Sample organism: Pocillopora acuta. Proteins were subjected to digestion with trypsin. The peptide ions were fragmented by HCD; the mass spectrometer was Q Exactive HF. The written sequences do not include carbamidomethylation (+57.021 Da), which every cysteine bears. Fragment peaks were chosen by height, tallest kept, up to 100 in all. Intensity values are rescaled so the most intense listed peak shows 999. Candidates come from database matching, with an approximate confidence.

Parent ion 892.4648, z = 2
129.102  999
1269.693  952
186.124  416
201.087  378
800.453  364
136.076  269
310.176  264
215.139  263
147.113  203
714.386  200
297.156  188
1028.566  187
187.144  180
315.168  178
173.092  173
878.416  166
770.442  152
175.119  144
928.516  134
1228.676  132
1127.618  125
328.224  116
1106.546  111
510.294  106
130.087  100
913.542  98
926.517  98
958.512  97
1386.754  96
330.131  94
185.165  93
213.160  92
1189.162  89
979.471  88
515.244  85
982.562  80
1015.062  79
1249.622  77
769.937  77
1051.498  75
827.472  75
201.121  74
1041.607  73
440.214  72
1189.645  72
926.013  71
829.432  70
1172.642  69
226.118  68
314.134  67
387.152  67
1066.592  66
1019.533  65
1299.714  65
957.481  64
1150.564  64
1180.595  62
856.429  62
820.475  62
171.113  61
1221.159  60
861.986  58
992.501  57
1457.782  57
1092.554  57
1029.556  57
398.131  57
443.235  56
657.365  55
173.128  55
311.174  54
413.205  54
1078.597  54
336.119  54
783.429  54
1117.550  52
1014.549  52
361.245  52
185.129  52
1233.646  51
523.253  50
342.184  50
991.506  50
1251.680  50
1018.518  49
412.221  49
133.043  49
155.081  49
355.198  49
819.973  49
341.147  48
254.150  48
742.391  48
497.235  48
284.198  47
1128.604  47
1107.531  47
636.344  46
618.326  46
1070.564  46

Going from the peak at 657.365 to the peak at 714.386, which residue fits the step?
A difference of 57.021 is observed; it matches glycine (G), residue mass 57.021.

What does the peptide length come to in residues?
16 amino acid residues.

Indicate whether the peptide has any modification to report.
No, none to report.

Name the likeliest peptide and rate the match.
AEEGKPMLTIGFSIYK
Assignment confidence: 0.99

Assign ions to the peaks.
y1-18 (129.102); y1-17 (130.087); Y immonium (136.076); y1 (147.113); a2 (173.092); b2 (201.087); int EGK-18 (297.156); y2 (310.176); int EGK (315.168); int LTI (328.224); b3 (330.131); int PML (342.184); b4 (387.152); int EGKP (412.221); int PMLT (443.235); b5-18 (497.235); y4 (510.294); b5 (515.244); y5 (657.365); y6 (714.386); y14-18(2+) (783.429); y7 (827.472); b8 (856.429); y8 (928.516); b9 (957.481); y9 (1041.607); b10 (1070.564); y10 (1172.642); y11-18 (1251.680); y11 (1269.693)

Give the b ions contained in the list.
b2, b3, b4, b5, b8, b9 and b10.